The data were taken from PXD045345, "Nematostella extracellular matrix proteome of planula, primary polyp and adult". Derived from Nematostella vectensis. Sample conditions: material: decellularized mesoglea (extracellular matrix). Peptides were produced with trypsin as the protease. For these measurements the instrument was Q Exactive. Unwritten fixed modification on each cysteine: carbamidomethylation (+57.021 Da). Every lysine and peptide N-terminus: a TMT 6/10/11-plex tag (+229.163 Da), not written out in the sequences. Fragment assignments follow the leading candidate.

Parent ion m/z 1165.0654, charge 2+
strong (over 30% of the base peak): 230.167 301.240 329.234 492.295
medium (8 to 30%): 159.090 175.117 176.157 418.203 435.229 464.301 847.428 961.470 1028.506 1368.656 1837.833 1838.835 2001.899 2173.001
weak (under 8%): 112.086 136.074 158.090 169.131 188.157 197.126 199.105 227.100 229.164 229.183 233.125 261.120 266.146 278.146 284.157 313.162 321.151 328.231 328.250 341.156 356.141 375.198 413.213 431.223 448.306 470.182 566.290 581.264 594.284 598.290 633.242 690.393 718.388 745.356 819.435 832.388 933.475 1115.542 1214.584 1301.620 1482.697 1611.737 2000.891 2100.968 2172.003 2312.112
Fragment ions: 175.117: y1 | 435.229: y3 | 598.290: y4 | 745.356: y5 | 832.388: y6 | 1028.506: y8 | 1214.584: y9 | 1368.656: y11 | 1482.697: y12 | 1611.737: y13 | 1837.833: y15 | 2000.891: y16 | 329.234: b1 | 492.295: b2 | 718.388: b4 | 847.428: b5 | 961.470: b6 | 1115.542: b8 | 1301.620: b9 | 158.090: y1-17 | 321.151: y2-17 | 418.203: y3-17 | 581.264: y4-17 | 301.240: a1 | 464.301: a2 | 690.393: a4 | 819.435: a5 | 933.475: a6 | 169.131: internal-PV-28 | 197.126: internal-PV | 199.105: internal-PE-28 | 227.100: internal-PE | 233.125: internal-YP-28 | 261.120: internal-YP | 266.146: internal-PVS-18 | 284.157: internal-PVS | 341.156: internal-PGW | 356.141: internal-PEE | 431.223: internal-PVSF | 470.182: internal-PEEN | 594.284: internal-PVSFY | 112.086: imm. R-17 | 136.074: imm. Y | 159.090: imm. W | 230.167: intact tag
Ranking:
1) VYPEENPGWPVSFYPYR: 90%
Error: -11.0 ppm
Share of listed intensity explained: 85%
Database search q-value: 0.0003
Taxon: Nematostella vectensis
Precursor neutral mass: 2328.116 Da
Order taken from the database: P3-E4, P7-G8, P10-V11, P15-Y16